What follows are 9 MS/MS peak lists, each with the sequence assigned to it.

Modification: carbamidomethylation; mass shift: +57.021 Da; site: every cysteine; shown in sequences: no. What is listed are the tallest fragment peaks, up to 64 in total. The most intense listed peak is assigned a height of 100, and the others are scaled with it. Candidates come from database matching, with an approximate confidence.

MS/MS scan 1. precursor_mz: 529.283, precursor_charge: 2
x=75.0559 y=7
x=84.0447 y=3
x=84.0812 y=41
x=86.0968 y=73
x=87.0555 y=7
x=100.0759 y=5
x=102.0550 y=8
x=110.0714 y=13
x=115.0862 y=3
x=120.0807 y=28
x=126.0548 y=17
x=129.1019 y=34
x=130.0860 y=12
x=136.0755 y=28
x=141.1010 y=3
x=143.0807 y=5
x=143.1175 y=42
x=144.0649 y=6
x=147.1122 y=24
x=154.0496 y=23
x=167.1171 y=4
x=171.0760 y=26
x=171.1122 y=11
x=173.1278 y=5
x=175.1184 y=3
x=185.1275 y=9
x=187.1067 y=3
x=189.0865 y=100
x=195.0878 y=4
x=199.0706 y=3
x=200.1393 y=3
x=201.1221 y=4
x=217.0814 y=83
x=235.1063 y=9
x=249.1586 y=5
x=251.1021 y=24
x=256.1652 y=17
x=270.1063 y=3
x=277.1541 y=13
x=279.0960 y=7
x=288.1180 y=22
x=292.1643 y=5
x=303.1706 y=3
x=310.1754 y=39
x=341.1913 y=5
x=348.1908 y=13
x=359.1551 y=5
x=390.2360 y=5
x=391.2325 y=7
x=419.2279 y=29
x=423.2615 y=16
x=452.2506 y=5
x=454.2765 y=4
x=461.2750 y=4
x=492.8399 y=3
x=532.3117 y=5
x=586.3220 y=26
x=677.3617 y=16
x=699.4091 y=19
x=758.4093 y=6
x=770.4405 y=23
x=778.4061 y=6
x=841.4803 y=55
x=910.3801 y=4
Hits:
#1 SEAAIYIYK - 0.99
PTMs: none
Elemental formula: C50H76N10O15
Intensity explained: 70%
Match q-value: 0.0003
Organism: Flavobacterium johnsoniae
Peaks accounted for: [(189.0865, "a2"), (217.0814, "b2"), (86.0968, "immonium L/I"), (841.4803, "y7"), (84.0812, "immonium K-NH3"), (310.1754, "y2"), (129.1019, "y1-H2O"), (419.2279, "internal AAIY"), (136.0755, "immonium Y"), (586.3220, "y4"), (147.1122, "y1"), (770.4405, "y6"), (288.1180, "b3"), (699.4091, "y5"), (256.1652, "internal AAI"), (423.2615, "y3"), (348.1908, "internal AIY"), (277.1541, "internal IY"), (130.0860, "y1-NH3"), (185.1275, "internal AI"), (102.0550, "immonium E"), (249.1586, "internal IY-CO"), (359.1551, "b4"), (292.1643, "y2-H2O"), (143.0807, "internal AA"), (390.2360, "internal IYI"), (461.2750, "internal AIYI"), (84.0447, "immonium E-H2O"), (115.0862, "internal AA-CO"), (199.0706, "b2-H2O"), (270.1063, "b3-H2O")]

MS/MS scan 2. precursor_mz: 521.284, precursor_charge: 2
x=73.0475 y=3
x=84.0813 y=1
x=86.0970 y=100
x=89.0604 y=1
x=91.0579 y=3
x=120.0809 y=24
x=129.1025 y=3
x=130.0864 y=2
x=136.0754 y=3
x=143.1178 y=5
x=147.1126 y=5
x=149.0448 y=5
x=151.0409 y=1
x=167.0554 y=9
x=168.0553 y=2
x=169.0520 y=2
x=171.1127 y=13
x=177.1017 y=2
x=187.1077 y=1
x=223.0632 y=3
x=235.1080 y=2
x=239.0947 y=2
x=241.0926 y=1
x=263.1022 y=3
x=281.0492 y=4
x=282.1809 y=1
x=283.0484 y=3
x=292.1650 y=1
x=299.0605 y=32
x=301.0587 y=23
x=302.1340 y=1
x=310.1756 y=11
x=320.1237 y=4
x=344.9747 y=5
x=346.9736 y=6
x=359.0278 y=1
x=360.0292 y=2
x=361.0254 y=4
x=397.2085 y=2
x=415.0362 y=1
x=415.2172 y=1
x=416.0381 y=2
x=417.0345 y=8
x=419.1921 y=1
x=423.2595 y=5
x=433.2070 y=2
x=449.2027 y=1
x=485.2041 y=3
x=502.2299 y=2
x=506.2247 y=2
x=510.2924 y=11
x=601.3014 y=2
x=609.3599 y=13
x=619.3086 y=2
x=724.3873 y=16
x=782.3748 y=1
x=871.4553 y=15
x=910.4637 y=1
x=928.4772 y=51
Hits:
#1 IGFDVSLYK - 0.99
PTMs: none
Elemental formula: C50H76N10O14
Intensity explained: 69%
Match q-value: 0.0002
Organism: Flavobacterium johnsoniae
Peaks accounted for: [(86.0970, "immonium L/I"), (928.4772, "y8"), (120.0809, "immonium F"), (724.3873, "y6"), (871.4553, "y7"), (171.1127, "b2"), (609.3599, "y5"), (310.1756, "y2"), (510.2924, "y4"), (143.1178, "a2"), (423.2595, "y3"), (147.1126, "y1"), (320.1237, "internal GFD"), (129.1025, "y1-H2O"), (136.0754, "immonium Y"), (263.1022, "internal FD"), (619.3086, "b6"), (130.0864, "y1-NH3"), (601.3014, "b6-H2O"), (433.2070, "b4"), (235.1080, "internal FD-CO"), (302.1340, "internal DVS"), (84.0813, "immonium K-NH3"), (419.1921, "internal GFDV"), (292.1650, "y2-H2O"), (187.1077, "internal VS"), (415.2172, "internal DVSL"), (449.2027, "internal FDVS"), (910.4637, "y8-H2O")]

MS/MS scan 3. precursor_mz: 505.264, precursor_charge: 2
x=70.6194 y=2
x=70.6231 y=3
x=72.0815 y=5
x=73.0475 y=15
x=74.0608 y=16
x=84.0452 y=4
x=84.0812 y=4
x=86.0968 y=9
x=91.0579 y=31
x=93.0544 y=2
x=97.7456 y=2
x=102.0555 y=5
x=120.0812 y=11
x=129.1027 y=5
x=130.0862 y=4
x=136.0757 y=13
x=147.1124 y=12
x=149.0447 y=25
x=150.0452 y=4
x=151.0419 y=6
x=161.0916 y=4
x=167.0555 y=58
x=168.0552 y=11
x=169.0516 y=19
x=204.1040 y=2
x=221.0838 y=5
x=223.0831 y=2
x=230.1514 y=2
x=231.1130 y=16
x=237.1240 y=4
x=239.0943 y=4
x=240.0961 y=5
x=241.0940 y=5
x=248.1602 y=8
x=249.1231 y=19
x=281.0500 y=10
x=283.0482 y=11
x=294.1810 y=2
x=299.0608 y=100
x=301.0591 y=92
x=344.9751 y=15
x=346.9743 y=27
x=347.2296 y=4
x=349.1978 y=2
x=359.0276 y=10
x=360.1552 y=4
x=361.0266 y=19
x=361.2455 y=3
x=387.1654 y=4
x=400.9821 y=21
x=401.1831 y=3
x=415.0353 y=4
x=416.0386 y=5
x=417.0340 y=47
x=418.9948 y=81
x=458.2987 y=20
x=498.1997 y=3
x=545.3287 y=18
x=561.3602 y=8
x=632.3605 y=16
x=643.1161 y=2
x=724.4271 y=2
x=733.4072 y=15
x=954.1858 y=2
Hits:
#1 EFTSSPLTK - 0.99
PTMs: none
Elemental formula: C45H72N10O16
Intensity explained: 20%
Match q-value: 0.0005
Organism: Flavobacterium johnsoniae
Peaks accounted for: [(458.2987, "y4"), (249.1231, "a2"), (545.3287, "y5"), (632.3605, "y6"), (74.0608, "immonium T"), (733.4072, "y7"), (147.1124, "y1"), (120.0812, "immonium F"), (86.0968, "immonium L/I"), (248.1602, "y2"), (102.0555, "a1"), (129.1027, "y1-H2O"), (130.0862, "y1-NH3"), (84.0452, "immonium E-H2O"), (360.1552, "b3-H2O"), (84.0812, "immonium K-NH3"), (361.2455, "y3"), (230.1514, "y2-H2O")]

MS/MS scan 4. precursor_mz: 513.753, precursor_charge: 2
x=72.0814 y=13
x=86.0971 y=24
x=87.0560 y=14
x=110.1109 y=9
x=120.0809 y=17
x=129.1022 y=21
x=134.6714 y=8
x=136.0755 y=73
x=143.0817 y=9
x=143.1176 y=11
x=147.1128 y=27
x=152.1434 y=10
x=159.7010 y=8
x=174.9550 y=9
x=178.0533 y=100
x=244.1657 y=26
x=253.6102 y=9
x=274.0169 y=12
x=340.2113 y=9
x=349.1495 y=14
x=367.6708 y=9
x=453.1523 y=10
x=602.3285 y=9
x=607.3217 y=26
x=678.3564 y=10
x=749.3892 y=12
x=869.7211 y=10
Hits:
#1 YNAAFAGNAK - 0.90
PTMs: none
Elemental formula: C46H67N13O14
Intensity explained: 42%
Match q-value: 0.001
Organism: Flavobacterium johnsoniae
Peaks accounted for: [(136.0755, "immonium Y"), (147.1128, "y1"), (607.3217, "y6"), (129.1022, "y1-H2O"), (120.0809, "immonium F"), (349.1495, "b3"), (87.0560, "immonium N"), (749.3892, "y8"), (678.3564, "y7")]

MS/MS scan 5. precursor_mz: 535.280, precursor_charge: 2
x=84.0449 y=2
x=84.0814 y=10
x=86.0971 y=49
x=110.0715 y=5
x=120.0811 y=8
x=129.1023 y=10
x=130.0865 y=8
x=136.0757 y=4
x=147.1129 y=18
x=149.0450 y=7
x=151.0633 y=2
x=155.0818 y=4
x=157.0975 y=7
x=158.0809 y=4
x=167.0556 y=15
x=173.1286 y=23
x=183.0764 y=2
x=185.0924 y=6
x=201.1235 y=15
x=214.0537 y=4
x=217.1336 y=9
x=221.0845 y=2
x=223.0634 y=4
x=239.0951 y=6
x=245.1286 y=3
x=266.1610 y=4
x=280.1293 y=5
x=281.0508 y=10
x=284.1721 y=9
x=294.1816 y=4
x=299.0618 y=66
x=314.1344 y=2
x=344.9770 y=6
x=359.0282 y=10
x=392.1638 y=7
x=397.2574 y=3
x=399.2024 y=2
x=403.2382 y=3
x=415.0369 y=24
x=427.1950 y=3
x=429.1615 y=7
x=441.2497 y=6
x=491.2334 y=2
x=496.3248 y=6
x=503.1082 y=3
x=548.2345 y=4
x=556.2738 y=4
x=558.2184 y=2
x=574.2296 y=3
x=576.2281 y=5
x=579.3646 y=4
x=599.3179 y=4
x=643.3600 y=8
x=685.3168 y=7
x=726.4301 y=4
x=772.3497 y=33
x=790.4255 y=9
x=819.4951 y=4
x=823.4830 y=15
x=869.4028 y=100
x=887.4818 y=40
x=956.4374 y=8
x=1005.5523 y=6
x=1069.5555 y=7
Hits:
#1 [-17.0265]-QAPFM[+15.9949]VLHK - 0.99
PTMs: cyclisation to pyroglutamate on the N-terminus and oxidation on M5
Elemental formula: C50H76N12O12S
Intensity explained: 37%
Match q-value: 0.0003
Peaks accounted for: [(86.0971, "immonium L/I"), (887.4818, "y7"), (147.1129, "y1"), (823.4830, "y7-CH4SO"), (129.1023, "y1-H2O"), (84.0814, "immonium K-NH3"), (284.1721, "y2"), (790.4255, "y6"), (120.0811, "immonium F"), (130.0865, "y1-NH3"), (643.3600, "y5"), (1069.5555, "precursor"), (392.1638, "internal PFM[+15.9949]"), (496.3248, "y4"), (280.1293, "b3"), (110.0715, "immonium H"), (726.4301, "y6-CH4SO"), (266.1610, "y2-H2O"), (155.0818, "a2"), (579.3646, "y5-CH4SO"), (427.1950, "b4"), (397.2574, "y3"), (574.2296, "b5"), (84.0449, "a1"), (491.2334, "internal PFM[+15.9949]V"), (399.2024, "a4"), (183.0764, "b2")]

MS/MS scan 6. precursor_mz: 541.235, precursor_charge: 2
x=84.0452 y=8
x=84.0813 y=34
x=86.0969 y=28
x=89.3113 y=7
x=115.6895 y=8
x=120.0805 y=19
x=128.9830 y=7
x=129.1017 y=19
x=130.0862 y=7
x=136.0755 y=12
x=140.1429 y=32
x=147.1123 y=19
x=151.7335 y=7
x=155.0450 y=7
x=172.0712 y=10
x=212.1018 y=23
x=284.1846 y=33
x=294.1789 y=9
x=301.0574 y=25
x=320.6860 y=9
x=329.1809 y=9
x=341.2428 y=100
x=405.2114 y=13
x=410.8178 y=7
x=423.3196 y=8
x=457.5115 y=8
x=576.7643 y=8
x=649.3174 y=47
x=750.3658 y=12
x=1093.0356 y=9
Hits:
#1 GNCTPEEFK - 0.99
PTMs: only the fixed ones
Elemental formula: C45H68N12O17S
Intensity explained: 37%
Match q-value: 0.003
Peaks accounted for: [(649.3174, "y5"), (84.0813, "immonium K-NH3"), (147.1123, "y1"), (120.0805, "immonium F"), (129.1017, "y1-H2O"), (405.2114, "y3-H2O"), (750.3658, "y6"), (172.0712, "b2"), (294.1789, "y2"), (84.0452, "immonium E-H2O"), (155.0450, "b2-NH3"), (130.0862, "y1-NH3")]

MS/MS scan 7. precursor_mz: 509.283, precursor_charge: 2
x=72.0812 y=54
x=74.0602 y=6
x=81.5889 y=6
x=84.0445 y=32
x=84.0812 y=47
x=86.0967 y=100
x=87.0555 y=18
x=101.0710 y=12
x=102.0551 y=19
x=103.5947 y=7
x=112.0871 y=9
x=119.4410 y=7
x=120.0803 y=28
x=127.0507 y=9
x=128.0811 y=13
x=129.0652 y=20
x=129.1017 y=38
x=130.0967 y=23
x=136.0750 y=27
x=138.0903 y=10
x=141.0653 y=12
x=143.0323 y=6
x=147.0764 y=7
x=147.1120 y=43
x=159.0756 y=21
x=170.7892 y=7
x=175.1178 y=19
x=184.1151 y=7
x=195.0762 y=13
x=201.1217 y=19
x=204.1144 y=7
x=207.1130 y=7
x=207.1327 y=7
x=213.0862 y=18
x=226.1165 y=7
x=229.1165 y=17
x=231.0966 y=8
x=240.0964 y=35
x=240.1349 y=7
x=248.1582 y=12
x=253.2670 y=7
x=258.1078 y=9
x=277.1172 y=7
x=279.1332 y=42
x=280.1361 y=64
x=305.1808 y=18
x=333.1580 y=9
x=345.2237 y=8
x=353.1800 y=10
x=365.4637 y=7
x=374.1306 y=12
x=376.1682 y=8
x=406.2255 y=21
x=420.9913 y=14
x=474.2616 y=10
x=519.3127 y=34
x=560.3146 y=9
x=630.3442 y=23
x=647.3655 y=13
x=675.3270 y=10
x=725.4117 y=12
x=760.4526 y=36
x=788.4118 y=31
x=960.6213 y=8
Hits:
#1 EQLQLTGTK - 0.99
PTMs: none
Elemental formula: C43H76N12O16
Intensity explained: 43%
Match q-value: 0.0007
Organism: Flavobacterium johnsoniae
Peaks accounted for: [(86.0967, "immonium L/I"), (84.0812, "immonium K-NH3"), (147.1120, "y1"), (129.1017, "y1-H2O"), (760.4526, "y7"), (240.0964, "b2-H2O"), (519.3127, "y5"), (84.0445, "immonium E-H2O"), (630.3442, "y6-NH3"), (406.2255, "y4"), (102.0551, "a1"), (305.1808, "y3"), (647.3655, "y6"), (248.1582, "y2"), (101.0710, "immonium Q"), (353.1800, "b3-H2O"), (258.1078, "b2"), (74.0602, "immonium T")]

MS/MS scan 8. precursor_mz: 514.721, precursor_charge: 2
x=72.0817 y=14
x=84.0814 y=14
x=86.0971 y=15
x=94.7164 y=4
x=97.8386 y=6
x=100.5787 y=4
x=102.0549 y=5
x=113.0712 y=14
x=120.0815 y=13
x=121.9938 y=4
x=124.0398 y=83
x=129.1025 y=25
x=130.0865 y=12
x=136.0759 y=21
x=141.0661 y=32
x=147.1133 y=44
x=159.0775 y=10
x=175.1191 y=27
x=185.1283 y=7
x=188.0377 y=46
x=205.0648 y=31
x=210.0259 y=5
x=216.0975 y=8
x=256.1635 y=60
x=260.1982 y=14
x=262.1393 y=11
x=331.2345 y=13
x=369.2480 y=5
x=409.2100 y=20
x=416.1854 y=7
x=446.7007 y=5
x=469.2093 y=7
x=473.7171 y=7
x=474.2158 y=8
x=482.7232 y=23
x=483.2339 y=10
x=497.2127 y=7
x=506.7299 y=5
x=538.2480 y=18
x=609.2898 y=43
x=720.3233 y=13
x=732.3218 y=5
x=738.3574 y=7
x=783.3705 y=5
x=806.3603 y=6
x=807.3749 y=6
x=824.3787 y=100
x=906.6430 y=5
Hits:
#1 GM[+15.9949]SQAEFDK - 0.99
PTMs: oxidation on M2
Elemental formula: C42H65N11O17S
Intensity explained: 47%
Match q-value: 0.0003
Organism: Flavobacterium johnsoniae
Peaks accounted for: [(824.3787, "y7"), (147.1133, "y1"), (609.2898, "y5"), (141.0661, "b2-CH4SO"), (205.0648, "b2"), (129.1025, "y1-H2O"), (482.7232, "precursor-CH4SO++"), (409.2100, "y3"), (538.2480, "y4"), (84.0814, "immonium K-NH3"), (120.0815, "immonium F"), (720.3233, "y6-NH3"), (130.0865, "y1-NH3"), (262.1393, "y2"), (102.0549, "immonium E")]

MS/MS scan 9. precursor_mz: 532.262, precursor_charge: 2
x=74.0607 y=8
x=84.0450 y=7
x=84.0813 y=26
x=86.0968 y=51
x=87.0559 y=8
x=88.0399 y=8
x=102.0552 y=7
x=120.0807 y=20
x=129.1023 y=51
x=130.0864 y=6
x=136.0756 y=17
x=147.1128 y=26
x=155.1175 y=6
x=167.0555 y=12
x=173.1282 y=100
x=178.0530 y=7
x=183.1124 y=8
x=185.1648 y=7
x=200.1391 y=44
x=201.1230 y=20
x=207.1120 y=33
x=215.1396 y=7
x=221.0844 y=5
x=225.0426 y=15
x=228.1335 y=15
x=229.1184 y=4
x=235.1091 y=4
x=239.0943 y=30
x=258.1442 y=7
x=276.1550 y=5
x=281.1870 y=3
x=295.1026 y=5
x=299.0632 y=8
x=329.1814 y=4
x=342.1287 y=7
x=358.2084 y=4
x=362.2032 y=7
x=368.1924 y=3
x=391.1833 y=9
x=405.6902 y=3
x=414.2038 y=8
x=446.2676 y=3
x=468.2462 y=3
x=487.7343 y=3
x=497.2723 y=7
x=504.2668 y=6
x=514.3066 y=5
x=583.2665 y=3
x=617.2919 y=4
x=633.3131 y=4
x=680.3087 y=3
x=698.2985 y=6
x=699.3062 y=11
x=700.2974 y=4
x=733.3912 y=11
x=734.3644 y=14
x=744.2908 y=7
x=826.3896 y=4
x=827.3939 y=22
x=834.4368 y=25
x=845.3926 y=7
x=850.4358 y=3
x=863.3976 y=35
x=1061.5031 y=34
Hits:
#1 SIETEIDEK - 0.99
PTMs: none
Elemental formula: C44H74N10O20
Intensity explained: 48%
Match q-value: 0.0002
Organism: Flavobacterium johnsoniae
Peaks accounted for: [(173.1282, "a2"), (86.0968, "immonium L/I"), (129.1023, "y1-H2O"), (863.3976, "y7"), (84.0813, "immonium K-NH3"), (147.1128, "y1"), (201.1230, "b2"), (734.3644, "y6"), (391.1833, "y3"), (88.0399, "immonium D"), (74.0607, "immonium T"), (183.1124, "b2-H2O"), (845.3926, "y7-H2O"), (84.0450, "immonium E-H2O"), (102.0552, "immonium E"), (258.1442, "y2-H2O"), (130.0864, "y1-NH3"), (504.2668, "y4"), (276.1550, "y2"), (633.3131, "y5")]

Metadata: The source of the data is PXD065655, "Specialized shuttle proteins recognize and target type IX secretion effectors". The sample is from Flavobacterium johnsoniae. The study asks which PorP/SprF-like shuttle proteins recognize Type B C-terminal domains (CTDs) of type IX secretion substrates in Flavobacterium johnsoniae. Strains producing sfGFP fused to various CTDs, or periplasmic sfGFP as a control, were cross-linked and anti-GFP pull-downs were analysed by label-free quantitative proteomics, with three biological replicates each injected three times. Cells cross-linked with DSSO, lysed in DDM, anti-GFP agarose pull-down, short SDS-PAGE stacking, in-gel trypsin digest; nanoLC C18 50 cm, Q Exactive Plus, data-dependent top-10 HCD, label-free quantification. Proteins were subjected to digestion with trypsin. Instrument of acquisition: Q Exactive Plus. Multiply charged fragments may be listed at their singly charged m/z, since the data were charge-deconvoluted.